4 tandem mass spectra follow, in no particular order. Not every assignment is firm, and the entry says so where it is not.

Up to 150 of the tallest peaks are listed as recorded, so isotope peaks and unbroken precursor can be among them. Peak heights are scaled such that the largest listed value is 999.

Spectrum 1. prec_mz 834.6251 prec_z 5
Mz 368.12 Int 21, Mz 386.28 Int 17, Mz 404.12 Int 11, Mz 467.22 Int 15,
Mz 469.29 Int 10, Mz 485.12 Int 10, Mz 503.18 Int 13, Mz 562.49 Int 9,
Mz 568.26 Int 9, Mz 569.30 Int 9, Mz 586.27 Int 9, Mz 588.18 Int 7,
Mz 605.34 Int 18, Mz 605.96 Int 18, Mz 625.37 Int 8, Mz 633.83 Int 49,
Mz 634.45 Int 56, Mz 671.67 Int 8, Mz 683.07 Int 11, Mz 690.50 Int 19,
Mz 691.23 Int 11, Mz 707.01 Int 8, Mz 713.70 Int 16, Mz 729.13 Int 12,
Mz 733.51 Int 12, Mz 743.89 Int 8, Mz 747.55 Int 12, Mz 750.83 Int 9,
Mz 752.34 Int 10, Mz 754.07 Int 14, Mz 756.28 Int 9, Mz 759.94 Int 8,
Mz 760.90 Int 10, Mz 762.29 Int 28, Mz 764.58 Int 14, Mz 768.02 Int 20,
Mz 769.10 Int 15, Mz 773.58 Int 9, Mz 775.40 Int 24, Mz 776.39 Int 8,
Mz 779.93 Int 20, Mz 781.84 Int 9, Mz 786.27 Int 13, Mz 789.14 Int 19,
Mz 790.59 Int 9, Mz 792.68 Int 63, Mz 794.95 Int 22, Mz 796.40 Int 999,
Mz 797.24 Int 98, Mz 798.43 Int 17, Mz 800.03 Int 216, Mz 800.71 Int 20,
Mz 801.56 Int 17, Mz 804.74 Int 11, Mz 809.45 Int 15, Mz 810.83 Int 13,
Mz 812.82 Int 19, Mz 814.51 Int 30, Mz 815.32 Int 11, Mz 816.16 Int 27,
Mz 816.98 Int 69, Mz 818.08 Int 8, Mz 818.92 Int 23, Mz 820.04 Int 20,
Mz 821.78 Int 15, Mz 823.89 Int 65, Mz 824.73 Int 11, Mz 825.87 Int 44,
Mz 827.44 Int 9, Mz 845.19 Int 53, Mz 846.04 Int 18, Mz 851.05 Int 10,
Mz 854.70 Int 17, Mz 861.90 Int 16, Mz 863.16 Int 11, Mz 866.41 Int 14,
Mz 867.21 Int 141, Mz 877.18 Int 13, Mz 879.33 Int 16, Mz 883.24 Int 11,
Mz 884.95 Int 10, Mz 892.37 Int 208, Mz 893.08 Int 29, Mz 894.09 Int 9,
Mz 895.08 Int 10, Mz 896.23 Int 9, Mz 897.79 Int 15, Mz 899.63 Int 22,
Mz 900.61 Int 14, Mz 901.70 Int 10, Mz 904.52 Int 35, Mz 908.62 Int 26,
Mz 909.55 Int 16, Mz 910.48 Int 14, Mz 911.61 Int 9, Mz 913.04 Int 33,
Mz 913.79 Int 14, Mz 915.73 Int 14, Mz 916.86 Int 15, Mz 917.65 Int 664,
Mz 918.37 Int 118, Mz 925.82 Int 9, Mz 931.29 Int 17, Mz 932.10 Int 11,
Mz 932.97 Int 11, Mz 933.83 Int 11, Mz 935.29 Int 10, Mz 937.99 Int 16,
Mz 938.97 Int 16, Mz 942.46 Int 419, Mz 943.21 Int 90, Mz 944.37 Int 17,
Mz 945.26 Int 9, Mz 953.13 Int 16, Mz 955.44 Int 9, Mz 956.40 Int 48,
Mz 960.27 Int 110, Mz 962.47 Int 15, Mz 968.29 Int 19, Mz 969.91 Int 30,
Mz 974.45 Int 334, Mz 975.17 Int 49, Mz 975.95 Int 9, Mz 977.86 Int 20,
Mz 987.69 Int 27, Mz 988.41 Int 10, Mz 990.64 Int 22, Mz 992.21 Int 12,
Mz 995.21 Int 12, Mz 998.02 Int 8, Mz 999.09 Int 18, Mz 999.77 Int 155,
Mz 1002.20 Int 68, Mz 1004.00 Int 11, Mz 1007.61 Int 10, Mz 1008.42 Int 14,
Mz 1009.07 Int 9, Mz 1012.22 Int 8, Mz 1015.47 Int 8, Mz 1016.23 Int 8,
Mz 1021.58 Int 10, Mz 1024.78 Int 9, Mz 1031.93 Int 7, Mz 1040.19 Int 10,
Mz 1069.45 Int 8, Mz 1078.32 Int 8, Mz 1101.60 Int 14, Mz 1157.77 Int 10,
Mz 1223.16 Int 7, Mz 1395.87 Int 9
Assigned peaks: [(633.83, "y13++"), (825.87, "y17++"), (775.40, "y16++"), (899.63, "y18++"), (977.86, "y27+++")]
Proposed sequence: STTGAVTTGNYANWVQEKPDHLFTGLIGGTNNRAPGVPAR with an M+1 precursor
Posterior probability: 0.70

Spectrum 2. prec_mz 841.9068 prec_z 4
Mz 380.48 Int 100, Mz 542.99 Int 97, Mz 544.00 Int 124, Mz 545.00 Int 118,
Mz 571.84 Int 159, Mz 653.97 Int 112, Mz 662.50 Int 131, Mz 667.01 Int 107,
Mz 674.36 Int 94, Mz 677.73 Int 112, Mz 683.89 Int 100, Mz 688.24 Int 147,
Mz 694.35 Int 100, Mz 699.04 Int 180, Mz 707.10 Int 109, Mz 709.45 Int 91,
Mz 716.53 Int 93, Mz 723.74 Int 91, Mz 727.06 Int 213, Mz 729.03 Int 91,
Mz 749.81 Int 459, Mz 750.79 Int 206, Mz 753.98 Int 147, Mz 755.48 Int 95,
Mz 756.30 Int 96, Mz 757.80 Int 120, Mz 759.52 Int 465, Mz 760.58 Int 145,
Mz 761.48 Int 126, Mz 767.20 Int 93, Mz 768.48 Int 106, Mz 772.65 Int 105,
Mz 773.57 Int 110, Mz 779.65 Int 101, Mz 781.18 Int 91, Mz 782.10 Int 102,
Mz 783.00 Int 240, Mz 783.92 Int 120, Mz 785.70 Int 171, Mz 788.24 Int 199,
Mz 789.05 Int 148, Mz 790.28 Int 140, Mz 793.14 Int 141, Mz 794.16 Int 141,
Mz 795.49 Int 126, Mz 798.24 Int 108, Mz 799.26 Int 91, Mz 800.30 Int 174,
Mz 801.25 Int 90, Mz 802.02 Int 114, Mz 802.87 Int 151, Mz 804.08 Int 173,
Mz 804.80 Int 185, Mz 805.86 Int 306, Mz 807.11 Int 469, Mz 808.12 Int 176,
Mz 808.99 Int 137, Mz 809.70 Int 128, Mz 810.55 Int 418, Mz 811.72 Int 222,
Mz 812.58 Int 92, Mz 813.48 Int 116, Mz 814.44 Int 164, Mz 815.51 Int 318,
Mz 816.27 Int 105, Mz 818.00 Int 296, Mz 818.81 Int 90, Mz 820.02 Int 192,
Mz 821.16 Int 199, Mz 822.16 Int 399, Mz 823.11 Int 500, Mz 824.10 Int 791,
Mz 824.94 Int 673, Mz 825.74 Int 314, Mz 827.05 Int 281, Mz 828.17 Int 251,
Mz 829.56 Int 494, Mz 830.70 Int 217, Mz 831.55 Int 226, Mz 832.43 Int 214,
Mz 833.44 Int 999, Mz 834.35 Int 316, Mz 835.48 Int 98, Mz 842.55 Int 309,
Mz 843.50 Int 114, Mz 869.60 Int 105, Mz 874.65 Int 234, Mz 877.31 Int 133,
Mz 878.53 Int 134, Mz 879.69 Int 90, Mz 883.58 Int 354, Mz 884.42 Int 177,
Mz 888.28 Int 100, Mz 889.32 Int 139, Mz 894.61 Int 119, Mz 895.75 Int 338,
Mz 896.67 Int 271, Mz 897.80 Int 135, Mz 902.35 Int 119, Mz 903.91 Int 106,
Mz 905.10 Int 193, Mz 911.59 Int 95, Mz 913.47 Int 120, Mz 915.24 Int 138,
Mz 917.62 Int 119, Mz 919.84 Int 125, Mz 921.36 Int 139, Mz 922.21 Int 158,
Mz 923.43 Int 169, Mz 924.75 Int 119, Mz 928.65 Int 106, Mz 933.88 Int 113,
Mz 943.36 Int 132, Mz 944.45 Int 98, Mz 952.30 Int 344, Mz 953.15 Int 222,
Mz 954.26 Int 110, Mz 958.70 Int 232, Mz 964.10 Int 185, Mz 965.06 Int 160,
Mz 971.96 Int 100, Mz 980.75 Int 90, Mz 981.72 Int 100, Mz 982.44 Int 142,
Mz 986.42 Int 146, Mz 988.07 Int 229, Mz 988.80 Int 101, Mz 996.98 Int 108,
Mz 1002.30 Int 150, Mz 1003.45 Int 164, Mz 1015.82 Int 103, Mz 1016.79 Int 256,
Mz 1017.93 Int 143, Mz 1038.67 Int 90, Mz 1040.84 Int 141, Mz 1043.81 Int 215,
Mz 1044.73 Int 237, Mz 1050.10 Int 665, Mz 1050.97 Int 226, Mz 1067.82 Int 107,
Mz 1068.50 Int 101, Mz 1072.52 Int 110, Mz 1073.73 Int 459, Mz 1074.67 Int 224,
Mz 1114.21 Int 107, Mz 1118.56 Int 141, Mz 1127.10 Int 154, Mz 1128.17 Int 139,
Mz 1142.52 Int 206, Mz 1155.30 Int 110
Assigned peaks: [(1050.10, "b28+++"), (807.11, "b22+++"), (749.81, "b20+++ or y20+++"), (1073.73, "b19++ or b29+++"), (822.16, "y22+++"), (952.30, "b17++ or y17++"), (895.75, "b16++"), (1003.45, "y9+"), (1118.56, "y10+")]
Proposed sequence: C[Carbamidomethyl]LVEKGDVAFVKDQTVIQN[Deamidated]TDGNNNEAWAK
Posterior probability: 0.35
Lower-ranked matches: C[Carbamidomethyl]LVEKGDVAFVKDQTVIQ[Deamidated]NTDGNNNEAWAK 0.30; C[Carbamidomethyl]LVEKGDVAFVKDQ[Deamidated]TVIQNTDGNNNEAWAK 0.10
The site of the modification is ambiguous.

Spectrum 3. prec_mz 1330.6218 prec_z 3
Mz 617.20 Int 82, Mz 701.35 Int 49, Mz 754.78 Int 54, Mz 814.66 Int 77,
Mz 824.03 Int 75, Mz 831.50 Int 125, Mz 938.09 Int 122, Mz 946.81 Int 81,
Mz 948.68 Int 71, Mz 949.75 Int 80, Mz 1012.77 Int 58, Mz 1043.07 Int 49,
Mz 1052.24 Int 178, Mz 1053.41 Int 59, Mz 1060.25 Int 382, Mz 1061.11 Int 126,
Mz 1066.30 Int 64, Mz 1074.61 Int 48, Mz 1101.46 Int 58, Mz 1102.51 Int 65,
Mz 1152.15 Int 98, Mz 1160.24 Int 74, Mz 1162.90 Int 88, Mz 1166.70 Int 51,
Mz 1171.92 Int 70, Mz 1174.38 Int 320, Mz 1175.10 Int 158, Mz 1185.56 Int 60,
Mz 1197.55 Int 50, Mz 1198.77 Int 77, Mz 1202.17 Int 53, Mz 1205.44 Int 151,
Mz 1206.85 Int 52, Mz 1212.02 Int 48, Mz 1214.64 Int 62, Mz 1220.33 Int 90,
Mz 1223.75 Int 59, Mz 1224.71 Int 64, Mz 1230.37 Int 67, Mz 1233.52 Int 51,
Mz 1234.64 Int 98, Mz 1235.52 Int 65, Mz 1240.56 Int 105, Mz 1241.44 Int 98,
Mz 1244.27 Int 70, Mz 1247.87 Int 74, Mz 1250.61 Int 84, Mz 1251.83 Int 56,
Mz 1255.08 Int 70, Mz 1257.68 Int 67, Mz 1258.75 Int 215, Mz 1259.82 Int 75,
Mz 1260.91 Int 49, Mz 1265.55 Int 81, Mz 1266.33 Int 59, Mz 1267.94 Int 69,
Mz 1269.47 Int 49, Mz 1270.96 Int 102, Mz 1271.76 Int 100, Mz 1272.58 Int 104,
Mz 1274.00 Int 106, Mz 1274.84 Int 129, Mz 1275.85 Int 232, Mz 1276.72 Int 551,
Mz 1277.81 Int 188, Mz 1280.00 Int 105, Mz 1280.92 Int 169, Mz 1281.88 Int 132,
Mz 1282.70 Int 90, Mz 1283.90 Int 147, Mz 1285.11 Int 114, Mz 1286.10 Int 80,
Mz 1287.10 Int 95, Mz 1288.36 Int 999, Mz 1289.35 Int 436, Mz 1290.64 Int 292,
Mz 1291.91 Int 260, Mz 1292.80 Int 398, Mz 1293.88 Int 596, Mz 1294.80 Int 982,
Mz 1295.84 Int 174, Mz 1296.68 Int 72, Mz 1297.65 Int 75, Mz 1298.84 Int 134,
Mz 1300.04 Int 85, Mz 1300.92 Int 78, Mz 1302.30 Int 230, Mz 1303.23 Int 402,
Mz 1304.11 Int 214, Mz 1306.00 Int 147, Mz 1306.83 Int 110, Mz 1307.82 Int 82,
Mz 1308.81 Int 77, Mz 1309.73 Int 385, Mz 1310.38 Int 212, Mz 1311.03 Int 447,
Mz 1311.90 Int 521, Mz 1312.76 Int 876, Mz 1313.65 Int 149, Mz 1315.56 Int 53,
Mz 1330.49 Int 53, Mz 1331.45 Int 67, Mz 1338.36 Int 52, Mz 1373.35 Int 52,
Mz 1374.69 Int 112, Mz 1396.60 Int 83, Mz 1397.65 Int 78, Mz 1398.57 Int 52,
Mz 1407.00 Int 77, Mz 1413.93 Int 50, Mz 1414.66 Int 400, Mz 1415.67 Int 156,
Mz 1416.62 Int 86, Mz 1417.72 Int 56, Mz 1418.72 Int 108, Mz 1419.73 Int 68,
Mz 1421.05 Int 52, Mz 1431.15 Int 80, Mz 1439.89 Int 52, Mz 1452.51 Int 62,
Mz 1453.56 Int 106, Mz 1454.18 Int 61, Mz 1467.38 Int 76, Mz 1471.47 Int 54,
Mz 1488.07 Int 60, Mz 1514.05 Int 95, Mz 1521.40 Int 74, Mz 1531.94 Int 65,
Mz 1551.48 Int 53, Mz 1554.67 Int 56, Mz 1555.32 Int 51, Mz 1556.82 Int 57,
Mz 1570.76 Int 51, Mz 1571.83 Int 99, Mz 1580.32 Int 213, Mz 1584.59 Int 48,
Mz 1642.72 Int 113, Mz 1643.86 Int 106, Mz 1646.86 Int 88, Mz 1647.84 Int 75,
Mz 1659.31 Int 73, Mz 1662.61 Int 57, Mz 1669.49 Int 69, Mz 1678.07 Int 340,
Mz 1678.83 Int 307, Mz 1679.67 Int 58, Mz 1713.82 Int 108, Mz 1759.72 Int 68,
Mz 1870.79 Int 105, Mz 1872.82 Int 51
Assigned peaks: [(1288.36, "y23++"), (1414.66, "b17+"), (1060.25, "y19++"), (1678.07, "y32++"), (1174.38, "y21++"), (1415.67, "b17+ isotope"), (831.50, "b10+"), (938.09, "y17++"), (1642.72, "b19+"), (1418.72, "y13+"), (1643.86, "b19+ isotope"), (1870.79, "b21+"), (1234.64, "y11+"), (1646.86, "y15+"), (1396.60, "b17-H2O+"), (617.20, "y5+ or b8-H2O+"), (1397.65, "b17-H2O+ isotope"), (1647.84, "y15+ isotope"), (1419.73, "y13+ isotope"), (1235.52, "y11+ isotope"), (1214.64, "b15+"), (1315.56, "b16+")]
Proposed sequence: GGSGGFTAPVGGPDGTVPMPMPM[Oxidation]PMPMPSANTPFSYPLPK with an M+1 precursor
Posterior probability: 0.70
Lower-ranked matches: GGSGGFTAPVGGPDGTVPMPM[Oxidation]PMPMPMPSANTPFSYPLPK with an M+1 precursor 0.15
The site of the modification is ambiguous.

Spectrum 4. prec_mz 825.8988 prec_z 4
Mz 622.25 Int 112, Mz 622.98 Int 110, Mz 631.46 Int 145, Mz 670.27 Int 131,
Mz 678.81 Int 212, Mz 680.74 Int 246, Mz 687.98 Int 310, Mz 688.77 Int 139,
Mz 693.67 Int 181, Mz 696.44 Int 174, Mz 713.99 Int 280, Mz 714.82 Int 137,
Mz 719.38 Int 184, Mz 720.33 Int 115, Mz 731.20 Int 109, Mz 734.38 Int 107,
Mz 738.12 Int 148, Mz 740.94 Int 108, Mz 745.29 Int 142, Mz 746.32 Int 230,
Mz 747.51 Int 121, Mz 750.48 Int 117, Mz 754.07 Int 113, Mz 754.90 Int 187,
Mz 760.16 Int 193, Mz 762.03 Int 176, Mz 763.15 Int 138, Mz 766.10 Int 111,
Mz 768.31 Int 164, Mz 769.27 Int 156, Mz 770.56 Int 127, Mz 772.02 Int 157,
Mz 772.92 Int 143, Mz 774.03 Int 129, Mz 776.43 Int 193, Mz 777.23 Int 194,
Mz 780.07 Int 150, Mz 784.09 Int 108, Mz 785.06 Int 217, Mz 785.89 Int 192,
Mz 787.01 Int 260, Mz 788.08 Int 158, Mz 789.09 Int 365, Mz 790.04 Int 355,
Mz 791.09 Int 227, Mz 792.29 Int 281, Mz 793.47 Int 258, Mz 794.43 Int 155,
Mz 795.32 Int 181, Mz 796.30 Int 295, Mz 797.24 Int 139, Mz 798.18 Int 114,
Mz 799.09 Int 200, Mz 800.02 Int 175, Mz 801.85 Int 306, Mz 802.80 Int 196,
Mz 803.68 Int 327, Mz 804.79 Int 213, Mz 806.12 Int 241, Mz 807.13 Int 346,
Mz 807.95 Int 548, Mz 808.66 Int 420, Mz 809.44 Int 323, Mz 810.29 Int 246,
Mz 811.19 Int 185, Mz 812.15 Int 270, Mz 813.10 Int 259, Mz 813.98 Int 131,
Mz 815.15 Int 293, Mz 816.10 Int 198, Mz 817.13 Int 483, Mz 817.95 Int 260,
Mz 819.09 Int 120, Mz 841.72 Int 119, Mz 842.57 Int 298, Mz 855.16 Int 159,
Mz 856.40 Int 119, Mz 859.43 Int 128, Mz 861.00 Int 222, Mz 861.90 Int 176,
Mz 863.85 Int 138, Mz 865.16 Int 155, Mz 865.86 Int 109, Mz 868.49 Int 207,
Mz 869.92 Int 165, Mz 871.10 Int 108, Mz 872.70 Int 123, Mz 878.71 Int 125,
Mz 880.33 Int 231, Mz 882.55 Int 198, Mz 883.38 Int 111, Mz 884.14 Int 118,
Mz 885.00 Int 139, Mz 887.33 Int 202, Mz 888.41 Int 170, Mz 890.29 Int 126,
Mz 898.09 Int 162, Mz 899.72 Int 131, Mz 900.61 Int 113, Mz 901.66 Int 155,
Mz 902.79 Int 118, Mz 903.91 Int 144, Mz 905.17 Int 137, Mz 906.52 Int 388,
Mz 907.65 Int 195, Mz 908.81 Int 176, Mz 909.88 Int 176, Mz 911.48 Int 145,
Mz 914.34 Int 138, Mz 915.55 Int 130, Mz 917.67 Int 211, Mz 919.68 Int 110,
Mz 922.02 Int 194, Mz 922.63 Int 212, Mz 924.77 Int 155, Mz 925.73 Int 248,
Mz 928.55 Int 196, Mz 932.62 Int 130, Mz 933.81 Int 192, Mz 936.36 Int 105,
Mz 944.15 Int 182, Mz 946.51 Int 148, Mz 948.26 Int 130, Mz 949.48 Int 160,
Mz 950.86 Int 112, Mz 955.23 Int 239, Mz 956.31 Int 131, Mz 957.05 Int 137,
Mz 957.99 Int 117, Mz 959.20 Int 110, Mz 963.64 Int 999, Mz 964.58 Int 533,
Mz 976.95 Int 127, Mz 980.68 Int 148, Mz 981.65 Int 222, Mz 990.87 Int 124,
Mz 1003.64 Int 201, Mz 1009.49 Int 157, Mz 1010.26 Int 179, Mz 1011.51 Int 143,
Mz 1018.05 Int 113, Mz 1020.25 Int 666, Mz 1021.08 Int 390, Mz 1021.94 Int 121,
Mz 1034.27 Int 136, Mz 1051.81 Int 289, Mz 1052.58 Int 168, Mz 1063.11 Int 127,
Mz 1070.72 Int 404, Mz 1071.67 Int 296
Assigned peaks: [(906.52, "y16++"), (687.98, "b12++"), (719.38, "b6+")]
Proposed sequence: LC[Carbamidomethyl]DKTTPTGWTLDQC[Carbamidomethyl]IQTGVDN[Deamidated]PGHPFIK
Posterior probability: 0.35
Lower-ranked matches: LC[Carbamidomethyl]DKTTPTGWTLDQC[Carbamidomethyl]IQ[Deamidated]TGVDNPGHPFIK 0.25; LC[Carbamidomethyl]DKTTPTGWTLDQ[Deamidated]C[Carbamidomethyl]IQTGVDNPGHPFIK 0.20; LC[Carbamidomethyl]DKTTPTGWTLDQC[Carbamidomethyl]IQTGVDNPGHPFIK with an M+1 precursor 0.05

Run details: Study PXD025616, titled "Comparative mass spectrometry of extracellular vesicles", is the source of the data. The study covers Homo sapiens and Mus musculus. The sample: treatment: ITGAV immunoprecipitation; extract: anti-ITGAV pull-down with streptavidin magnetic beads. Enzyme used for proteolysis: trypsin. How were the spectra acquired? On Orbitrap Fusion Lumos, using CID. Low-resolution MS/MS; allow 0.5 m/z on fragment masses.